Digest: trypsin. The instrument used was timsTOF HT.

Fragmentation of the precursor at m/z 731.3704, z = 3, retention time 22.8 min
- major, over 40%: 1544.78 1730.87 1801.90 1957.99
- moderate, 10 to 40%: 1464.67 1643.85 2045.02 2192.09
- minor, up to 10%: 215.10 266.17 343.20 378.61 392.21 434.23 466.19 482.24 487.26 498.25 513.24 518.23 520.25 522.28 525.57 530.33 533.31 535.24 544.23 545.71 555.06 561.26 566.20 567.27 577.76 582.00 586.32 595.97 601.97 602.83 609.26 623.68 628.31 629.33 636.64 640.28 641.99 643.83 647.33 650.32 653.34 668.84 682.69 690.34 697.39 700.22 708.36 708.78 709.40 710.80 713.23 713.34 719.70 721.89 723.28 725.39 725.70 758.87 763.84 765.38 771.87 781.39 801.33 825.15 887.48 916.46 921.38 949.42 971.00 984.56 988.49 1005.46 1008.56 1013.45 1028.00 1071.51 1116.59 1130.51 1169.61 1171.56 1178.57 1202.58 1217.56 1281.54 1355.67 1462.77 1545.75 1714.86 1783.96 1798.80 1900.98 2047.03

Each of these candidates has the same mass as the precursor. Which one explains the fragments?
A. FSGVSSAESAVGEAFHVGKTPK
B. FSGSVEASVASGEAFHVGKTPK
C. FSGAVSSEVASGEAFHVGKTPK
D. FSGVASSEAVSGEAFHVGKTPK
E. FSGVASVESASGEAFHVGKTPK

Candidate E: FSGVASVESASGEAFHVGKTPK. The b and y ion matches total 7 for A, 7 for B, 8 for C, 9 for D and 11 for E.

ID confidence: confident, 98%
Marked peaks: 1801.90 y18; 1544.78 y15; 1730.87 y17; 1957.99 y20; 2192.09 precursor; 1643.85 y16; 2045.02 y21; 708.36 y14^2; 984.56 y9; 629.33 y12^2; 1900.98 y19; 530.33 y5; 971.00 y20-NH3^2; 725.70 precursor-NH3^3; 653.34 y20^3